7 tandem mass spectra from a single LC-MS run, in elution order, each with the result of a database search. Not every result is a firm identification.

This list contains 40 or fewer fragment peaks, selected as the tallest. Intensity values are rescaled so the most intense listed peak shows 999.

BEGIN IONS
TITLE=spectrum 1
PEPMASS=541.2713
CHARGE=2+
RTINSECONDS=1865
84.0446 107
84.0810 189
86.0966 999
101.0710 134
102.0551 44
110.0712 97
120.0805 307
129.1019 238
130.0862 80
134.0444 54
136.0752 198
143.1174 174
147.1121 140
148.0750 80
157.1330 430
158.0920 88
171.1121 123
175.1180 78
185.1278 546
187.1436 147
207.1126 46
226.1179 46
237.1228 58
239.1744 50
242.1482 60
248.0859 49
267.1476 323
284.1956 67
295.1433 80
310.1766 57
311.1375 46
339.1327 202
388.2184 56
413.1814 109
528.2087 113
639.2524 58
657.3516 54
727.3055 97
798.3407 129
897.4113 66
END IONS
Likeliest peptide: IAVAAQN(deam)CYK
Conf.: near certain, 98%
Close rivals: -
PTMs: deamidation on N7
Elemental formula: C47H76N12O15S
Calculated monoisotopic mass: 1080.5274 Da
Precursor mass error: +0.6 ppm
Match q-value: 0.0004
Protein match: Triosephosphate isomerase (TPI1, P60174)
Taxon: Homo sapiens
Order not shown by the fragments: I1-A2, A5-Q6
Annotated peaks: imm Q-NH3 = 84.0446; imm K-NH3 = 84.0810; imm L/I = 86.0966; imm Q = 101.0710; y1-H2O = 129.1019; y1-NH3 = 130.0862; imm Y = 136.0752; internal-AV-CO = 143.1174; y1 = 147.1121; a2 = 157.1330; internal-AV = 171.1121; b2 = 185.1278; internal-AVA = 242.1482; b3 = 284.1956; y2 = 310.1766; y3 = 413.1814; y4 = 528.2087; y6 = 727.3055; y7 = 798.3407; y8 = 897.4113

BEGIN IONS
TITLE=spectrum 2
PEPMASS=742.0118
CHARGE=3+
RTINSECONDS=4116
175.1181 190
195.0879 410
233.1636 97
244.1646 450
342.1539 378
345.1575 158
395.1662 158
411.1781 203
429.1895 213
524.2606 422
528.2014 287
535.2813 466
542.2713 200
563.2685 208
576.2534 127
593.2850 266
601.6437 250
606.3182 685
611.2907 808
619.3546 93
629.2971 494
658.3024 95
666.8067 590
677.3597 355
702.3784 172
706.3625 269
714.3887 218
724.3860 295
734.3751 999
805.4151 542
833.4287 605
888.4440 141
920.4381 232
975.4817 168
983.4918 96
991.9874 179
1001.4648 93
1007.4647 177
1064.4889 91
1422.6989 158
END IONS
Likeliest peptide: IGC(pam)FALSEPGNGSDAGAASTTAR
Conf.: likely, 70%
Close rivals: -
Annotated peaks: y1 = 175.1181; b3 = 345.1575; internal-PGNGSD = 528.2014; y5 = 535.2813; y6 = 606.3182; y15^2 = 666.8067; y7 = 677.3597; y8 = 734.3751; y9 = 805.4151; y10 = 920.4381; y11 = 1007.4647; y12 = 1064.4889

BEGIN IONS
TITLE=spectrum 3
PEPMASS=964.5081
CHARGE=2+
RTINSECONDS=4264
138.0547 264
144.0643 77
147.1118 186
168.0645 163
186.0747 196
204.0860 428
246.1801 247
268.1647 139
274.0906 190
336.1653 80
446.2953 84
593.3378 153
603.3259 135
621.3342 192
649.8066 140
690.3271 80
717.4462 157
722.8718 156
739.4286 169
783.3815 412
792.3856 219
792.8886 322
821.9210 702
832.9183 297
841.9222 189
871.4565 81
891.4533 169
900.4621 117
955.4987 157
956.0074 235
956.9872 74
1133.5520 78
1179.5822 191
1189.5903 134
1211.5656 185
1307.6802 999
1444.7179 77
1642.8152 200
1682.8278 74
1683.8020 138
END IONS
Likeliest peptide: VSVPTHPEAVGDASLTVVK and a sodium ion in place of a proton (+21.982 Da), position not fixed by the fragments
Conf.: very likely, 90%
Close rivals: -
Protein match: Versican core protein (VCAN, P13611)
Taxon: Homo sapiens
Annotated peaks: y1 = 147.1118; y2 = 246.1801; b3-H2O = 268.1647; internal-PTH = 336.1653; y4 = 446.2953; a6 = 593.3378; b6-H2O = 603.3259; b6 = 621.3342; y7 = 717.4462; y14^2 = 722.8718; b16-H2O^2 = 783.3815; b16^2 = 792.3856; b16^2 isotope = 792.8886; y16^2 = 821.9210; b17-H2O^2 = 832.9183; b17^2 = 841.9222; y17^2 = 871.4565; b18^2 = 891.4533; b9-H2O = 900.4621; prec-H2O^2 = 955.4987; prec-H2O^2 isotope = 956.0074; b12 = 1211.5656; y13 = 1307.6802; b17 = 1682.8278

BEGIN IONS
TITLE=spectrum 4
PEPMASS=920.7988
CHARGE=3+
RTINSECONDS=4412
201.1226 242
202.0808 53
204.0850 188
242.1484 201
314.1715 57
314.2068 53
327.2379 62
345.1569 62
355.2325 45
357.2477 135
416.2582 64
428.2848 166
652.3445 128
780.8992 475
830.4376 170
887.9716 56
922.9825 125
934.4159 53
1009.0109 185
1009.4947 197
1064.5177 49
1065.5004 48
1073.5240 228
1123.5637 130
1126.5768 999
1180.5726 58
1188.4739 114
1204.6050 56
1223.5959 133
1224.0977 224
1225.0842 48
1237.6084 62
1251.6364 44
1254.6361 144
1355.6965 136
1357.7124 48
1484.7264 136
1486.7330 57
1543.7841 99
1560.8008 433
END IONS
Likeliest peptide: SLLSN(deam)VEGDNAVPMQHNNRPTQPLK
Conf.: toss-up, 40%
Close rivals: SLLSNVEGDNAVPMQHNNRPTQPLK with an M+1 precursor (toss-up, 40%)
Annotated peaks under the best match: b2 = 201.1226; b3 = 314.2068; y3 = 357.2477; y13^2 = 780.8992; y14^2 = 830.4376; y16^2 = 922.9825; y18^2 = 1009.0109; y19-H2O^2 = 1064.5177; y19^2 = 1073.5240; y21^2 = 1180.5726; y22^2 = 1224.0977; y13-NH3 = 1543.7841; y13 = 1560.8008

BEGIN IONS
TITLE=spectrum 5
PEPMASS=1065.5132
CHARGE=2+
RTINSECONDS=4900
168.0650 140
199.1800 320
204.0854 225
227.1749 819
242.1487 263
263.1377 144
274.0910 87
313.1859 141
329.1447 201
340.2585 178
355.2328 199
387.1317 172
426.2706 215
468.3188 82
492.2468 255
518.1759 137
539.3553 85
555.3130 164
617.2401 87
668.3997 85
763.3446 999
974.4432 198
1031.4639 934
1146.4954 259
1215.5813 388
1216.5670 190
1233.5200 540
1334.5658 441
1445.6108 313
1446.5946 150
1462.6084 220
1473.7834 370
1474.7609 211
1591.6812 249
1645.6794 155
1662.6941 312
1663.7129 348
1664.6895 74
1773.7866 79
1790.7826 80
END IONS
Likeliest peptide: LLIQAEQTSDGPNPC(pam)DMVK
Conf.: likely, 70%
Close rivals: -
Annotated peaks: a2 = 199.1800; b2 = 227.1749; internal-IQ = 242.1487; internal-IQA = 313.1859; internal-QAE = 329.1447; b3 = 340.2585; internal-LIQ = 355.2328; internal-PC(pam)D = 387.1317; internal-LIQA = 426.2706; b4 = 468.3188; y4 = 492.2468; internal-PC(pam)DM = 518.1759; b5 = 539.3553; internal-PC(pam)DMV = 617.2401; b6 = 668.3997; y6 = 763.3446; y8 = 974.4432; y9 = 1031.4639; y10 = 1146.4954; y11 = 1233.5200; y12 = 1334.5658; y13-NH3 = 1445.6108; y13 = 1462.6084; y14 = 1591.6812; y15-NH3 = 1645.6794; y15 = 1662.6941; y16 = 1790.7826

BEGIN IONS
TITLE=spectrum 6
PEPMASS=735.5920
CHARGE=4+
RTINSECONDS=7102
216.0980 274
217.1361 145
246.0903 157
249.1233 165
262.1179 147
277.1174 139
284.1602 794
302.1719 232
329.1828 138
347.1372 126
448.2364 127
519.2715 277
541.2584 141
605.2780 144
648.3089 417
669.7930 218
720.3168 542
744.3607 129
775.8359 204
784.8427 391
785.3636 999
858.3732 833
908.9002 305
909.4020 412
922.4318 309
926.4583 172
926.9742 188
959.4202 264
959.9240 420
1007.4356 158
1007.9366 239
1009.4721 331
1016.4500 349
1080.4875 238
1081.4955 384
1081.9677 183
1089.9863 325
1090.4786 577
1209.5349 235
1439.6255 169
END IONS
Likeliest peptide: STLMNTLFNTTFETEEASHHEAC(pam)VR
Conf.: likely, 70%
Close rivals: -
Annotated peaks: internal-NT = 216.0980; internal-MN = 246.0903; internal-TF = 249.1233; internal-FN = 262.1179; internal-FE = 277.1174; b3-H2O = 284.1602; b3 = 302.1719; internal-NTL = 329.1828; internal-MNT = 347.1372; y3 = 448.2364; y4 = 519.2715; y10^2 = 605.2780; b6 = 648.3089; y11^2 = 669.7930; y12^2 = 720.3168; b7-NH3 = 744.3607; y13-H2O^2 = 775.8359; y13^2 = 784.8427; y6 = 785.3636; y14^2 = 858.3732; y15^2 = 908.9002; y15^2 isotope = 909.4020; y7 = 922.4318; y16^2 = 959.4202; y16^2 isotope = 959.9240; y17-H2O^2 = 1007.4356; y17-NH3^2 = 1007.9366; y8 = 1009.4721; y17^2 = 1016.4500; y9 = 1080.4875; y18^2 = 1089.9863; y18^2 isotope = 1090.4786; y10 = 1209.5349; y12 = 1439.6255

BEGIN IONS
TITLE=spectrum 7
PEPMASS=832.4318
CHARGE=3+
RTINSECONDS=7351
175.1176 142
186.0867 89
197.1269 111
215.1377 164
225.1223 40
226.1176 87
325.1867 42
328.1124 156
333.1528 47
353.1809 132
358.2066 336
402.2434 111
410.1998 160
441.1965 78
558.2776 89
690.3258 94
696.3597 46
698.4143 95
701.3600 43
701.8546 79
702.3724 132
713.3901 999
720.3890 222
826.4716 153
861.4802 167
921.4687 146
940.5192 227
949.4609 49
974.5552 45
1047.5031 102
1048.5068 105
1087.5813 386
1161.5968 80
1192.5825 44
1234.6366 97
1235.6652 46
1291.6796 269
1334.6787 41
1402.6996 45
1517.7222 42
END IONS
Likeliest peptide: YDKLTVPDDIAANCIYLNIPNK with an M+2 precursor
Conf.: likely, 65%
Close rivals: YDKLTVPDDIAAN(deam)CIYLNIPNK with an M+1 precursor (long shot, 25%)
Protein match: N(G),N(G)-dimethylarginine dimethylaminohydrolase 1 (DDAH1, O94760)
Taxon: Homo sapiens
Annotated peaks under the best match: y3 = 358.2066; y19^3 = 696.3597; y6 = 698.4143; b6-H2O = 702.3724; b6 = 720.3890; y7 = 861.4802; y8 = 974.5552; b9 = 1047.5031; b9 isotope = 1048.5068

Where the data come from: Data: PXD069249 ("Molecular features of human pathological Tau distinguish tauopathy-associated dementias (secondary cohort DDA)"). The analysed material came from Homo sapiens. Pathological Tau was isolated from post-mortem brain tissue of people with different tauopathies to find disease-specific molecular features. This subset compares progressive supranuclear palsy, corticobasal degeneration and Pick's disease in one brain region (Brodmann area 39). Conditions of this sample: material: brain tissue, Brodmann area 39; extract: sarkosyl-insoluble fraction; clinical group: progressive supranuclear palsy. The protease used was trypsin. For these measurements the instrument was Q Exactive HF and fragmentation was done by HCD.